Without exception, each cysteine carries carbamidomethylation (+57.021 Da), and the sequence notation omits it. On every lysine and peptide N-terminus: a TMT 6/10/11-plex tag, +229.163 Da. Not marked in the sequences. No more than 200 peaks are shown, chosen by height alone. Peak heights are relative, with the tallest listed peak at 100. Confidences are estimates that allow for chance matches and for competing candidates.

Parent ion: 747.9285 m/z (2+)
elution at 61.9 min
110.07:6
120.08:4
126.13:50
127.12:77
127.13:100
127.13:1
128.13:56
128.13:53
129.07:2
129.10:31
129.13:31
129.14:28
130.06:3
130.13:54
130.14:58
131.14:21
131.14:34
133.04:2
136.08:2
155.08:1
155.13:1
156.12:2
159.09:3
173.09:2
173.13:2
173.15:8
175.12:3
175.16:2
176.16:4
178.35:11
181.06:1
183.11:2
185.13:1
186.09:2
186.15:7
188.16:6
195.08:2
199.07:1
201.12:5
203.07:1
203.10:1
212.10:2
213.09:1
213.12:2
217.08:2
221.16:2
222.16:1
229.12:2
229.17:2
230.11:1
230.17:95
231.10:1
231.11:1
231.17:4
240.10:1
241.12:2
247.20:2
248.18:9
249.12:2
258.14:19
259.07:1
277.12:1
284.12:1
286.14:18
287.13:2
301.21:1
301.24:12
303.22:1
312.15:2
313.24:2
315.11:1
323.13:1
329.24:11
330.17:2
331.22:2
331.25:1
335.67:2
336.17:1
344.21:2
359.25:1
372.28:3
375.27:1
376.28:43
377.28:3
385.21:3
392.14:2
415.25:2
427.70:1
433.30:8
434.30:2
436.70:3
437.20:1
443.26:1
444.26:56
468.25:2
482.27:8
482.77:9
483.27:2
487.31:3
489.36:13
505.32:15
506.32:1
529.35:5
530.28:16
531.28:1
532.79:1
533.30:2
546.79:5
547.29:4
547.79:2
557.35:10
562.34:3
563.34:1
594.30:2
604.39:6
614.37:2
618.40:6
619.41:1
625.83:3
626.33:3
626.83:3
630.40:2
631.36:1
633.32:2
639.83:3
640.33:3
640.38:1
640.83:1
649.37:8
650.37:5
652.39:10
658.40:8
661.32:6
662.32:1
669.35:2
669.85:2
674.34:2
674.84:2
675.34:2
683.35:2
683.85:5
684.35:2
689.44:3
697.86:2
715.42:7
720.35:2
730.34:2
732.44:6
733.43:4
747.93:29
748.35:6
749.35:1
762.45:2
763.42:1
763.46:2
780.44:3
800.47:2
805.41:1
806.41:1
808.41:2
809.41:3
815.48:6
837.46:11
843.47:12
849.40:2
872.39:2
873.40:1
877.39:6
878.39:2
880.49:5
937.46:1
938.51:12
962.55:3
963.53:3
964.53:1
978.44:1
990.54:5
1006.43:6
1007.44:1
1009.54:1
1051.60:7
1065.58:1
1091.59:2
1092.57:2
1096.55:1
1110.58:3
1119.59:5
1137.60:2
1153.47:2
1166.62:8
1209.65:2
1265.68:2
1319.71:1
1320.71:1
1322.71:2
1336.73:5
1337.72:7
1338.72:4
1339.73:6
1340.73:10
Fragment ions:
y(1)	376.28
y(2)	505.32
y(3)	652.39
y(4)	780.44
y(5)	837.46
y(6)	938.51
y(7)	1051.60
y(8)	1166.62
b(1)	329.24
b(2)	444.26
b(3)	557.35
b(4)	658.40
b(5)	715.42
b(6)	843.47
b(7)	990.54
b(8)	1119.59
y(1)-NH3	359.25
y(2)-H2O	487.31
y(4)-NH3	763.42
b(4)-H2O	640.38
a(1)	301.24
a(3)	529.35
a(4)	630.40
a(6)	815.48
a(7)	962.55
a(8)	1091.59
parent++	747.93
int TGQ	287.13
int DIT-H2O	312.15
int DIT	330.17
F immonium	120.08
intact tag	230.17
reporter ion	126.13
reporter ion	127.12
reporter ion	127.13
reporter ion	127.13
reporter ion	128.13
reporter ion	128.13
reporter ion	129.13
reporter ion	129.14
reporter ion	130.13
reporter ion	130.14
reporter ion	131.14
reporter ion	131.14
intact tag M+1	231.17
y(1) M+1	377.28
y(2) M+1	506.32
Assignment: VDITGQFEK (confidence 99%)
Mods: only the fixed ones; Theoretical neutral mass: 1493.8495 Da; Precursor mass error: -4.7 ppm; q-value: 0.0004; Observed mass: 1493.842 Da; Order taken from the database: none

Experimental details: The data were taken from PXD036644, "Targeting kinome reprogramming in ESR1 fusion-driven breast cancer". The study's record names Homo sapiens and Mus musculus. Sample conditions: material: patient-derived xenograft tumor; clinical group: ER-positive breast cancer; fraction: 05. The peptides result from digestion with trypsin. Fragmentation by HCD; spectra measured on LTQ Orbitrap.